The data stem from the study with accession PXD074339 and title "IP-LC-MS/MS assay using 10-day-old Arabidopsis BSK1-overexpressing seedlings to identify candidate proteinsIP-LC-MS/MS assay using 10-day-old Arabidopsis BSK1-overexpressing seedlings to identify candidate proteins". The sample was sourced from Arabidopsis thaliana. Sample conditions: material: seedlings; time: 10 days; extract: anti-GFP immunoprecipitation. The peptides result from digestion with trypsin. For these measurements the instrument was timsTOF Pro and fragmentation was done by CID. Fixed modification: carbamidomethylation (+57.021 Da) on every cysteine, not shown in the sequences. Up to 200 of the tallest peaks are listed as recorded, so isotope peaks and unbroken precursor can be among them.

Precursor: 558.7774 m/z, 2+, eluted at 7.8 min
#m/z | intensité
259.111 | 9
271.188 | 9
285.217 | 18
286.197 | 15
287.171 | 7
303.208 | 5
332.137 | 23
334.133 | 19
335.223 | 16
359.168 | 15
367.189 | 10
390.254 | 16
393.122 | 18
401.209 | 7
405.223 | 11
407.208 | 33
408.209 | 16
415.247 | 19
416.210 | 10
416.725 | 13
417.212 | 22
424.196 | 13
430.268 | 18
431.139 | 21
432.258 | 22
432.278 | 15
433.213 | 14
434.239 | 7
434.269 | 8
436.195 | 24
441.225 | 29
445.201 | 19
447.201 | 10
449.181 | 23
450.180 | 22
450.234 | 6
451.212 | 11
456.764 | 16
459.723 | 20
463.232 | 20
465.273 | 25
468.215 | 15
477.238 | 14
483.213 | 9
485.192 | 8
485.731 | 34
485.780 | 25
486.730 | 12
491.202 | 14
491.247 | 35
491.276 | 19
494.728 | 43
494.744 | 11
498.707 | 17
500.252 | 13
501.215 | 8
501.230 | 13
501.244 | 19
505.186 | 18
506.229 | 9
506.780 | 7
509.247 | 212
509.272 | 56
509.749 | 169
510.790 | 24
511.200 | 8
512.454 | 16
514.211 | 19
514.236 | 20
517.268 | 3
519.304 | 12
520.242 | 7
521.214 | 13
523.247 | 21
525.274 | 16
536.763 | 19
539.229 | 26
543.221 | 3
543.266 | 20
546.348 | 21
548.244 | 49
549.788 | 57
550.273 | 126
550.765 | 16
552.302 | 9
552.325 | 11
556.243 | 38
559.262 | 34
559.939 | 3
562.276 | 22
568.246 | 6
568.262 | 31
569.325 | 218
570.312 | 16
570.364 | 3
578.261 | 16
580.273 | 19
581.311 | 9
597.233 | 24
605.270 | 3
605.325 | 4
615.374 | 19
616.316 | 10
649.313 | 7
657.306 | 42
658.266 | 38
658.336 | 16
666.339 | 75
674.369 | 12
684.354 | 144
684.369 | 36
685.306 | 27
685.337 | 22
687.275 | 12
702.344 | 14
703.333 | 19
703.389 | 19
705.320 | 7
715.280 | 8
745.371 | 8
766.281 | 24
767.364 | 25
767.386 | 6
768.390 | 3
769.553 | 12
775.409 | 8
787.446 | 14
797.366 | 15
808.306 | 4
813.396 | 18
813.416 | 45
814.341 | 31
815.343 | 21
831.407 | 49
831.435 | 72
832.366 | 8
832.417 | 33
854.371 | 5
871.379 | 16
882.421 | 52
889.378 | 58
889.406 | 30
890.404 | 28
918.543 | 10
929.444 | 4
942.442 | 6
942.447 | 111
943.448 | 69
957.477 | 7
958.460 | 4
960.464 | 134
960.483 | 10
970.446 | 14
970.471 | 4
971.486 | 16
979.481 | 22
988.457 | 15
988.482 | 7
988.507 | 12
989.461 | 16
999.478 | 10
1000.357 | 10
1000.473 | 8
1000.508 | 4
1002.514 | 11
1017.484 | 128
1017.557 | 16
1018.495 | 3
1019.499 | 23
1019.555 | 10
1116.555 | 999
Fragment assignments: 1116.555: precursor; 569.325: y4; 509.247: y8^2; 509.749: y8^2 M+1; 684.354: y5; 960.464: y7; 1017.484: y8; 550.273: precursor-NH3^2; 942.447: y7-H2O; 666.339: y5-H2O; 943.448: y7-H2O M+1; 831.407: y6; 548.244: b5; 657.306: a6; 485.731: b8^2; 407.208: y6-H2O^2; 832.417: y6 M+1; 814.341: b7; 685.306: b6; 432.258: y3; 815.343: b7 M+1; 813.396: y6-H2O; 433.213: b4; 970.446: b8; 500.252: y8-H2O^2; 999.478: y8-H2O; 416.210: y6^2; 552.302: y4-NH3; 1000.473: y8-H2O M+1; 520.242: a5; 1018.495: y8 M+1
Peptide candidates:
1) VGEFDHERK | near certain
Mods: none
Calculated mass: 1115.5360 Da
Precursor mass error: +3.8 ppm
Share of listed intensity explained: 55%
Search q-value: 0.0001
Measured neutral mass: 1115.540 Da
Order not fixed by the main ion series: none